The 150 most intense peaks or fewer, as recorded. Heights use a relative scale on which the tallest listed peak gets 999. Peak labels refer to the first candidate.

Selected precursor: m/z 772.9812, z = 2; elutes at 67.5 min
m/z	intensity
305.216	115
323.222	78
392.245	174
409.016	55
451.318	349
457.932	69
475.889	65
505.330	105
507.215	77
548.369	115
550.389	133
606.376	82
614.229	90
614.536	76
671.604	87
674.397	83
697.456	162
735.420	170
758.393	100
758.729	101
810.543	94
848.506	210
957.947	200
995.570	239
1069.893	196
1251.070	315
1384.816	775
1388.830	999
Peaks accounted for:
y1: 451.318
y2: 550.389
y3: 697.456
y4: 810.543
b1: 392.245
b2: 505.330
b3: 606.376
b4: 735.420
b5: 848.506
b6: 995.570
whole tag: 305.216
Match: (+304.21)-SLTELFVK(+304.21)
Probability: 99%
Elemental formula: C60[13C]14H123N11[15N]4O19 | Mass error: +0.5 ppm | Intensity explained: 35% | From protein: CCA tRNA nucleotidyltransferase 1, mitochondrial (TRNT1, Q96Q11) | Location: 47-54 | Species: Homo sapiens | Residues whose order the peaks leave open: none

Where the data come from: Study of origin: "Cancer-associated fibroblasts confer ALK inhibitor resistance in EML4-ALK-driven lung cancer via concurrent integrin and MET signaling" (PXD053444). organism=Homo sapiens. Experimental condition: run type: fraction series; extract: whole proteome (no phospho-enrichment); tmt channels: vehicle (DMSO) or ALK inhibitor (AL1), monoculture or coculture with fibroblasts, 4 replicates each; fraction: 02. enzyme=trypsin. Spectrometer: Q Exactive.